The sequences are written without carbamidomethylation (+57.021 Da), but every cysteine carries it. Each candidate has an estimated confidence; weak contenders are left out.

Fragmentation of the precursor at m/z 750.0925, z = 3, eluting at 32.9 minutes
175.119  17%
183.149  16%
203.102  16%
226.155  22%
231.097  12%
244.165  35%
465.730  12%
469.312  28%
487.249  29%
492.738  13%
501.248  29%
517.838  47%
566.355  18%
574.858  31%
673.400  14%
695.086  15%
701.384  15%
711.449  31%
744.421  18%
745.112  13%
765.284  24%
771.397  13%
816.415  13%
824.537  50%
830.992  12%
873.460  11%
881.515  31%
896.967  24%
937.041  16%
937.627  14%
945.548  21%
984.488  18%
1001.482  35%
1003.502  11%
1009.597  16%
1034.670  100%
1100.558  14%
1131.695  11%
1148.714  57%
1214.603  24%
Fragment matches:
  244.165 y2
  469.312 y4
  711.449 y6
  824.537 y7
  937.627 y8
  1034.670 y9
  517.838 y9++
  1148.714 y10
  574.858 y10++
  830.992 y15++
  881.515 y16++
  945.548 y17++
  1009.597 y18++
  673.400 y18+++
  231.097 b2
  487.249 b4
  701.384 b6
  816.415 b7
  465.730 b8++
  1001.482 b9
  501.248 b9++
  1100.558 b10
  1214.603 b11
  226.155 y2-H2O
  1131.695 y10-NH3
  566.355 y10-NH3++
  937.041 y17-NH3++
  492.738 b9-NH3++
  203.102 a2
  744.421 precursor-NH3+++
Suggested sequence: TEKQTLDNAVNPILNKPKPK
Estimated confidence: 0.99
Elemental formula: C99H170N28O31; Precursor mass error: -1.3 ppm; Order taken from the database: T1-E2, N15-K16, P17-K18, P19-K20

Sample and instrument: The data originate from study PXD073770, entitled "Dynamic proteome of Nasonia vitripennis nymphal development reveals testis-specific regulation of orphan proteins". Biological source: Nasonia vitripennis. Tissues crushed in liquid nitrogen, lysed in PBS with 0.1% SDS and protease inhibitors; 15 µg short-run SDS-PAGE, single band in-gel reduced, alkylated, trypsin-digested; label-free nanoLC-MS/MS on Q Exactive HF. enzyme=trypsin. MS/MS acquired on Q Exactive HF.